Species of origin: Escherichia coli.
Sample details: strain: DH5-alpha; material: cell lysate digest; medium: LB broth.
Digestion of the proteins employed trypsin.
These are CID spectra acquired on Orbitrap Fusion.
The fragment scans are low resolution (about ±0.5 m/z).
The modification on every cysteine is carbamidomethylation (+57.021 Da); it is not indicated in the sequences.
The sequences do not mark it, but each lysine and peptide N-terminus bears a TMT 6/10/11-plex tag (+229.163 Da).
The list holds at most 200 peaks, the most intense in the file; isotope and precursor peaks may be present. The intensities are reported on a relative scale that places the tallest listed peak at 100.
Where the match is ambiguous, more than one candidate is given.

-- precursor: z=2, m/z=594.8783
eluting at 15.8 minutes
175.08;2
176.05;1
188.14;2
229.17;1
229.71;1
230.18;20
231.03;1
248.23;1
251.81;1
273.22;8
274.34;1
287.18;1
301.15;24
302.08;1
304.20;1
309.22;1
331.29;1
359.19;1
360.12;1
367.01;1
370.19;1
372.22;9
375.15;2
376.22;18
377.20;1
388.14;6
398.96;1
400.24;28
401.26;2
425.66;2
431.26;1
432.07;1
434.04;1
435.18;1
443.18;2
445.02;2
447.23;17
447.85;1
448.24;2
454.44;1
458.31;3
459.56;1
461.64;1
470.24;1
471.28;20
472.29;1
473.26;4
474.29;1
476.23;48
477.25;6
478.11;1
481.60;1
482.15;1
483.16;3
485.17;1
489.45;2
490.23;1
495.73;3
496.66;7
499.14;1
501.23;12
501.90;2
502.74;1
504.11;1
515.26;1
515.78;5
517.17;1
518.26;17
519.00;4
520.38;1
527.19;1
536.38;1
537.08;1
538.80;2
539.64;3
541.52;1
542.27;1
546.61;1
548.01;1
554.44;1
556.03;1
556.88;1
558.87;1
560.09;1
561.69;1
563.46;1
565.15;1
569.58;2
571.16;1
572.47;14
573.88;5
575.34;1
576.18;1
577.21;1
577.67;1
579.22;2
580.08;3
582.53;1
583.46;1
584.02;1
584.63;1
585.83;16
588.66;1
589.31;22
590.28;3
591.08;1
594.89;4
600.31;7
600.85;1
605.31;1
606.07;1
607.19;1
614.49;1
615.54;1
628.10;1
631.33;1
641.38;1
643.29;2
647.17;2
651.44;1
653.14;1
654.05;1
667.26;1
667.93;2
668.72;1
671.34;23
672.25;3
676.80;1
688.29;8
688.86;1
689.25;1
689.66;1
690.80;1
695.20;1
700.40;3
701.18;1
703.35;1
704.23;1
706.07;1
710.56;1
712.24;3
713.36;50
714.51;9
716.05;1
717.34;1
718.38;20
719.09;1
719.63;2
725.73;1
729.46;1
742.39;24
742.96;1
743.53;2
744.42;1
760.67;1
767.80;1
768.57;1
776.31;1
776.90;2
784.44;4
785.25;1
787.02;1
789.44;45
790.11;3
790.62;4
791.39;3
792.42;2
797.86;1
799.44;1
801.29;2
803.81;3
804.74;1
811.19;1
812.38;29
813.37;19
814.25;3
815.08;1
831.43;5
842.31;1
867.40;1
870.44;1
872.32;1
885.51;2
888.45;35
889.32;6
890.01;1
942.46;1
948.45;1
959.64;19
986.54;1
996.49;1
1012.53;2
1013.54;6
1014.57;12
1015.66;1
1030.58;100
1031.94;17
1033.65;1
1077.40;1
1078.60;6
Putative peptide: AVAEAAAK, 0.99
Modified residues: only the fixed ones; Elemental formula: C47[13C]8H95N11[15N]2O15; Monoisotopic mass: 1187.7280 Da; Precursor error: +11.8 ppm; Matched intensity: 38%; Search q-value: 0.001; From protein: Probable phosphatase YcdX (ycdX, Q8X9J6); Position in protein: 143-150; Organism: Escherichia coli; Observed mass: 1187.742 Da; Order not shown by the fragments: none
Labelled peaks:
* 376.22 = y1+ +K
* 447.23 = y2+ +A
* 518.26 = y3+ +A
* 589.31 = y4+ +A
* 718.38 = y5+ +E
* 789.44 = y6+ +A
* 888.45 = y7+ +V
* 301.15 = b1+ +A
* 400.24 = b2+ +V
* 471.28 = b3+ +A
* 600.31 = b4+ +E
* 671.34 = b5+ +A
* 742.39 = b6+ +A
* 501.23 = y3-NH3+
* 700.40 = y5-H2O+
* 273.22 = a1+
* 372.22 = a2+
* 443.18 = a3+
* 585.83 = precursor-H2O++
* 377.20 = y1+ 13C
* 401.26 = b2+ 13C
* 472.29 = b3+ 13C
* 590.28 = y4+ 13C
* 672.25 = b5+ 13C
* 889.32 = y7+ 13C